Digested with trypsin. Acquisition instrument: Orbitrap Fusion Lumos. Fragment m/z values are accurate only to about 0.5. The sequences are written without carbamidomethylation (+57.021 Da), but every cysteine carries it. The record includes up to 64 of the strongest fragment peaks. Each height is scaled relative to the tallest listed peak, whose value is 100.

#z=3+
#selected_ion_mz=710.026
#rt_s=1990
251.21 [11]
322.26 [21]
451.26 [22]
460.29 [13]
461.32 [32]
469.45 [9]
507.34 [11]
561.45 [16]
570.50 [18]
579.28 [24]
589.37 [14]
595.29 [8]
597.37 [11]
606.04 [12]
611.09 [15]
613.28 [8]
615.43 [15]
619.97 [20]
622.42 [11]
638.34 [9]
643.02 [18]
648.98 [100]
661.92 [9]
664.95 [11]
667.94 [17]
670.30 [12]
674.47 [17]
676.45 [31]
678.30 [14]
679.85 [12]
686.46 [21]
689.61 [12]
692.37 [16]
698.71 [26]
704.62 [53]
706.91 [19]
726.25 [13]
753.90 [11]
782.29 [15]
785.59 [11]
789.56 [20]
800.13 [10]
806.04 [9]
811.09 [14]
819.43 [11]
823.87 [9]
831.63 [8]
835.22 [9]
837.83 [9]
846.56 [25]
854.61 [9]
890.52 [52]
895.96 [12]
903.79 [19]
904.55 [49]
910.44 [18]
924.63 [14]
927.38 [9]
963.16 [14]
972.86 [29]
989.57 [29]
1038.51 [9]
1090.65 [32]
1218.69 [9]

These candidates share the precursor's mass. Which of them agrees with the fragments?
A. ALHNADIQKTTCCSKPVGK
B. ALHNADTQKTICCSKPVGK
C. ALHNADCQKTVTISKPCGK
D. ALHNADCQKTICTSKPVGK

C, that is, ALHNADCQKTVTISKPCGK.

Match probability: 99%
Peaks accounted for:
461.32 y4
589.37 y5 +K
676.45 y6 +S
789.56 y7 +I
890.52 y8 +T
989.57 y9 +V
1090.65 y10 +T
1218.69 y11 +K
753.90 y13++ +CQ
972.86 y17++
648.98 y17+++
322.26 b3 +ALH
507.34 b5 +NA
622.42 b6 +D
782.29 b7 +C
910.44 b8 +Q
1038.51 b9 +K
570.50 b10++ +T
619.97 b11++ +V
670.30 b12++ +T
963.16 b17++
561.45 b10-H2O++